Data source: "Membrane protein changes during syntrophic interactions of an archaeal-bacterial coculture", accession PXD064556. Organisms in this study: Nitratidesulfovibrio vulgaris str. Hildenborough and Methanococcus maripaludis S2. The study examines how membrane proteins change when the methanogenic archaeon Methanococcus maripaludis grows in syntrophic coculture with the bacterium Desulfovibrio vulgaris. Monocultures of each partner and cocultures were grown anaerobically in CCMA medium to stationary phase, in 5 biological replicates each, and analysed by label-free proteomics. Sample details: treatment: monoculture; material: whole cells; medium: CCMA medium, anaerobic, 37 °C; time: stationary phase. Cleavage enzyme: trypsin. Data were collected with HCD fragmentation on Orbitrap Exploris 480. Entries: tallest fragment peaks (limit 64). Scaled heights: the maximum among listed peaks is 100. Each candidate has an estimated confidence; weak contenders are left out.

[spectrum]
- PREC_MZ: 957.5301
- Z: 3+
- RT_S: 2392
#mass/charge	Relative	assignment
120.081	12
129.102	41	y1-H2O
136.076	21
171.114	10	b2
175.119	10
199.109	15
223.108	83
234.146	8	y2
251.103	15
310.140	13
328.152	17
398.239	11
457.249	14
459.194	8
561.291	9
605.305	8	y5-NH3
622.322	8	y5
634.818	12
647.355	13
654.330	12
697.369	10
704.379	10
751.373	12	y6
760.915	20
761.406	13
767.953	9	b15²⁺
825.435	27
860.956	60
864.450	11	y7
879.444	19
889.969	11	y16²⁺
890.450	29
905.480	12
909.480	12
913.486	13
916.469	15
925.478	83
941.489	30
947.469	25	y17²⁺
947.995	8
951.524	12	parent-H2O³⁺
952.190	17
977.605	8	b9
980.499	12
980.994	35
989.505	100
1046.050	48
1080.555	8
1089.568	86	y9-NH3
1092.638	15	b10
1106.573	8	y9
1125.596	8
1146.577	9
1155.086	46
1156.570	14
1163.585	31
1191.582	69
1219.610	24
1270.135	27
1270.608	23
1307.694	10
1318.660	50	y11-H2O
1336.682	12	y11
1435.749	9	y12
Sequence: AVRPLIVVEN(+0.98)GASKVTEEILEKMESK, 0.90
Formula: C125H216N32O42S
Calculated monoisotopic mass: 2869.5471 Da
Mass error: +7.5 ppm
Precursor neutral mass: 2869.568 Da